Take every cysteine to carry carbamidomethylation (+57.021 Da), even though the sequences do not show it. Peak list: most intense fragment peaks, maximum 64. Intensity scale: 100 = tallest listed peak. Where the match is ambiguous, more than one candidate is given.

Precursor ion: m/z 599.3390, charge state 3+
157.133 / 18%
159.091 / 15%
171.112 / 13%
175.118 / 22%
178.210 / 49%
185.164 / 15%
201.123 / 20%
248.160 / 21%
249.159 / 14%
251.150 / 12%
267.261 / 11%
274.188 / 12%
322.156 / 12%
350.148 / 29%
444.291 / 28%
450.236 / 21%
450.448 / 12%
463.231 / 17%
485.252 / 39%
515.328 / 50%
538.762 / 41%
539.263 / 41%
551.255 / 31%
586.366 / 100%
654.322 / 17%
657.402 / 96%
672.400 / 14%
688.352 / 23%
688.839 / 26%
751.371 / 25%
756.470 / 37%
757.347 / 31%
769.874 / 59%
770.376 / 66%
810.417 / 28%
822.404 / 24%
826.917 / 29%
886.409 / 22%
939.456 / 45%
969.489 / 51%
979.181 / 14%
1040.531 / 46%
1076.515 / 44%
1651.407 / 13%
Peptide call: LGLTAQADQAAVAAAVAVR
Est. probability: 0.99
Modifications: none
Theoretical neutral mass: 1794.9952 Da
Precursor error: -0.0 ppm
Bond coverage: 9 of 18
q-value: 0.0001
Precursor neutral mass: 1794.995 Da
Order not fixed by the main ion series: L1-G2, L3-A10, V16-A17
Peaks accounted for: 171.112 b(2)+, 175.118 y(1)+, 274.188 y(2)+, 444.291 y(4)+, 515.328 y(5)+, 586.366 y(6)+, 657.402 y(7)+, 756.470 y(8)+, 969.489 b(10)+, 1040.531 b(11)+
Further peaks fit a co-eluting peptide: AAIYWIHEGVGFAMTK (3+, m/z 598.64): 248.160 y(2)+, 450.236 y(4)+, 654.322 y(6)+, 810.417 y(8)+, 939.456 y(9)+, 1076.515 y(10)+

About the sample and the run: Species: Mycolicibacterium smegmatis. Anti-FLAG M2 resin immunoprecipitation from lysates, elution with 3x FLAG peptide, tryptic digestion; nanoLC on Acclaim PepMap100 50 cm column coupled to Orbitrap Fusion Lumos, label-free. Sample conditions: material: cells; genotype: ApeB-FLAG; treatment: anhydrotetracycline induction; dose: 10 ng/mL anhydrotetracycline; time: stationary phase (24 h); medium: Middlebrook 7H9 with 0.2% glycerol and 0.05% Tween 80; extract: anti-FLAG immunoprecipitation eluate. The peptides come from proteins digested with trypsin. Note that the data were acquired on Orbitrap Fusion Lumos with HCD fragmentation.